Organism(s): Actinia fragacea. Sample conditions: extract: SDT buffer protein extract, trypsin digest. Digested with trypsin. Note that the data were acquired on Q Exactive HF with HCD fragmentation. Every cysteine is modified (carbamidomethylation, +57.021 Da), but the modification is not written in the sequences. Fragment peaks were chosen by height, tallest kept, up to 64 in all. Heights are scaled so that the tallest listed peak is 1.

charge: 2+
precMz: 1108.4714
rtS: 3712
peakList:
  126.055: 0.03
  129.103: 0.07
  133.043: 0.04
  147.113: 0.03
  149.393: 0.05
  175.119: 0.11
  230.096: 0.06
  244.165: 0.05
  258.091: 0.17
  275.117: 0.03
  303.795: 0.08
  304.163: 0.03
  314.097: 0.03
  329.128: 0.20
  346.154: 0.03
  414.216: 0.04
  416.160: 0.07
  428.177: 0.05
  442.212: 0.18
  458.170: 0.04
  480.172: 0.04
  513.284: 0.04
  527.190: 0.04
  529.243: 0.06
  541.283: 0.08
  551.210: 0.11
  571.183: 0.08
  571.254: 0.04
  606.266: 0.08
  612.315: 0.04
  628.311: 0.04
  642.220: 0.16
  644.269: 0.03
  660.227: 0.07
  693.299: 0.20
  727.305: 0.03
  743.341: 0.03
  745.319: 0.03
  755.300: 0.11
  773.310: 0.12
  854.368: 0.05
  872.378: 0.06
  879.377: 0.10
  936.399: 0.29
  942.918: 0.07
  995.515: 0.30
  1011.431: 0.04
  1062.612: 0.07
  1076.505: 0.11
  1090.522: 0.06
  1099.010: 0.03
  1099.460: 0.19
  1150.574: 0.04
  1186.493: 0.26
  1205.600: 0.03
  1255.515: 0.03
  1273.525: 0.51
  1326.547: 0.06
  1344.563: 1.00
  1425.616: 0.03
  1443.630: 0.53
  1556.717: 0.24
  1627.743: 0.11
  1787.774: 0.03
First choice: EDSPCALVASSYGWSGNMER
Assignment confidence: 99%
Alternatives: n/a
Modified residues: only the fixed ones
Calculated mass: 2214.9310 Da
Precursor error: -1.2 ppm
Backbone bonds with an ion: 15 of 19
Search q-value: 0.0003
Source protein: Endoplasmin-like (LOC116304863, A0A6P8IX34)
Observed mass: 2214.928 Da
Residues whose order the peaks leave open: E1-S3, G16-M18
Identified fragments: {"175.119": "y1+", "304.163": "y2+", "606.266": "y5+", "693.299": "y6+", "879.377": "y7+", "936.399": "y8+", "1099.460": "y9+", "1186.493": "y10+", "1273.525": "y11+", "1344.563": "y12+", "1443.630": "y13+", "1556.717": "y14+", "1627.743": "y15+", "1787.774": "y16+", "942.918": "y17++", "660.227": "b6+", "773.310": "b7+", "872.378": "b8+", "1255.515": "y11-H2O+", "1326.547": "y12-H2O+", "1425.616": "y13-H2O+", "314.097": "b3-H2O+", "571.183": "b5-H2O+", "642.220": "b6-H2O+", "755.300": "b7-H2O+", "854.368": "b8-H2O+", "745.319": "a7+", "230.096": "internal-PC-CO", "258.091": "internal-PC", "329.128": "internal-PCA", "416.160": "internal-SPCA", "442.212": "internal-PCAL", "541.283": "internal-PCALV", "612.315": "internal-PCALVA", "133.043": "imm(C(cam))"}